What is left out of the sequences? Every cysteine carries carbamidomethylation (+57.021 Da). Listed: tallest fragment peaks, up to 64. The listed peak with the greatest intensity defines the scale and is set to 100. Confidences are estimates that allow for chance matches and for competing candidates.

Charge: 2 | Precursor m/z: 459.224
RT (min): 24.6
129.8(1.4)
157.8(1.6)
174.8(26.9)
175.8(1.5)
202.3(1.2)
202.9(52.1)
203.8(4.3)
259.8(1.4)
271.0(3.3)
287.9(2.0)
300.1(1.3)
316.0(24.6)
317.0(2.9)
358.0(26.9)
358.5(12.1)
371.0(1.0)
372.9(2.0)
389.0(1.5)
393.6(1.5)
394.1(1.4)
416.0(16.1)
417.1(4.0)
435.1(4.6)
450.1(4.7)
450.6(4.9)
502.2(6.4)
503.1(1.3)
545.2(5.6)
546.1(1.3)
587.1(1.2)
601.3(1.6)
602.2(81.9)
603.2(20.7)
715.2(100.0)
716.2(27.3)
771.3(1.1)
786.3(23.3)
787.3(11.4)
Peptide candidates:
1. MAIGEPGDK: very strong, 99%
Elemental formula: C38H64N10O14S
Calculated monoisotopic mass: 916.4324 Da
Matched intensity: 89%
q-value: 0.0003
Measured neutral mass: 916.433 Da
Order not shown by the fragments: P6-K9
Peak assignments: {"174.8": "a2", "202.9": "b2", "316.0": "b3", "358.0": "y7^2+", "372.9": "b4", "416.0": "y4", "417.1": "y4 isotope", "450.1": "precursor-H2O^2+", "502.2": "b5", "503.1": "b5 isotope", "545.2": "y5", "546.1": "y5 isotope", "602.2": "y6", "603.2": "y6 isotope", "715.2": "y7", "716.2": "y7 isotope", "786.3": "y8", "787.3": "y8 isotope"}

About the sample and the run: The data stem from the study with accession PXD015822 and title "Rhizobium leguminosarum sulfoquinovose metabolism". The origin of the sample is Rhizobium cf. leguminosarum. Sample details: material: whole cell lysate; treatment: sulfoquinovose. Peptides were generated by digestion with trypsin. Instrument used: LTQ Orbitrap Elite. Fragmentation used: CID. Fragments were measured at unit resolution, so match them within 0.5 m/z.